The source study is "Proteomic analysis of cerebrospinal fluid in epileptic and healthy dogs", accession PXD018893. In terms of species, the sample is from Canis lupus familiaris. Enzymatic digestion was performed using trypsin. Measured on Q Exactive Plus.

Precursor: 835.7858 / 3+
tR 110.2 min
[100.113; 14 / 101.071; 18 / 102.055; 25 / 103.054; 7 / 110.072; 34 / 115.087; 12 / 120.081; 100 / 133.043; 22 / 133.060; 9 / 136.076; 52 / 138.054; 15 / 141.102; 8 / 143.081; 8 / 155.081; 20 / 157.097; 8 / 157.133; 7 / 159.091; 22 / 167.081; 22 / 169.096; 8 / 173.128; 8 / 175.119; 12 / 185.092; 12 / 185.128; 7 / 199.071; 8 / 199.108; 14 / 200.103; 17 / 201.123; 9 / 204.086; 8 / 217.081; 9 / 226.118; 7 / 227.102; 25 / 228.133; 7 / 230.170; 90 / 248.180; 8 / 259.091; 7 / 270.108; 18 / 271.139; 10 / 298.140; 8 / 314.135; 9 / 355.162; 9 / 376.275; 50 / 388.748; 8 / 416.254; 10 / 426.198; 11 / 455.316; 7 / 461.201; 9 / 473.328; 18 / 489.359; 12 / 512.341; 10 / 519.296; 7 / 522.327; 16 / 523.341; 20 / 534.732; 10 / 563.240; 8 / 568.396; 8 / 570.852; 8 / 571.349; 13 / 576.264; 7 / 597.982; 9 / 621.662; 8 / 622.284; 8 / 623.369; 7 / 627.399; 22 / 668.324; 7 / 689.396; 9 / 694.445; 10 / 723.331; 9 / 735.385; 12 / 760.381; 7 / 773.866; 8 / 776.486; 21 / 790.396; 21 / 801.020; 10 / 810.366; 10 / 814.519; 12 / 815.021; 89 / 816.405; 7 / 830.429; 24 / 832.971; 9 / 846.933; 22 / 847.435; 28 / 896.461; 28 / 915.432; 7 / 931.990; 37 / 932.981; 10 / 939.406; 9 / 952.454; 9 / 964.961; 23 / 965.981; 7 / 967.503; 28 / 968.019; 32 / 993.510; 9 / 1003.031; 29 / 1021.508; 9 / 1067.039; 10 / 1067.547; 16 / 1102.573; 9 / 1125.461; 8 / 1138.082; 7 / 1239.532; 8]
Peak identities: 576.264 [b3]; 723.331 [b4]; 810.366 [b5]; 939.406 [b6]; 1125.461 [b8]; 790.396 [b10++]; 846.933 [b11++]; 896.461 [b12++]; 931.990 [b13++]; 967.503 [b14++]; 1003.031 [b15++]; 1067.039 [b16++]; 1102.573 [b17++]; 1138.082 [b18++]; 271.139 [internal AAQ]; 512.341 [internal GPK[TMT6plex]]; 568.396 [internal PK[TMT6plex]L]; 101.071 [immonium Q]; 102.055 [immonium E]; 120.081 [immonium F]; 133.043 [immonium C(cam)]; 230.170 [tag ion]; 847.435 [b11++ iso1]; 1067.547 [b16++ iso1]
Ranking:
1. [TMT6plex]-EGC[Carbamidomethyl]FSEEGPK[TMT6plex]LVAAAQAALV (99%)
Formula: C105[13C]8H183N25[15N]2O34S
Bonds covered: 14 of 19
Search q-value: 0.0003
Protein: Albumin (ALB, P49822)
Taxon: Canis lupus
Neutral mass: 2504.336 Da
Order not shown by the fragments: E1-C3, E7-G8, P9-K10, L19-V20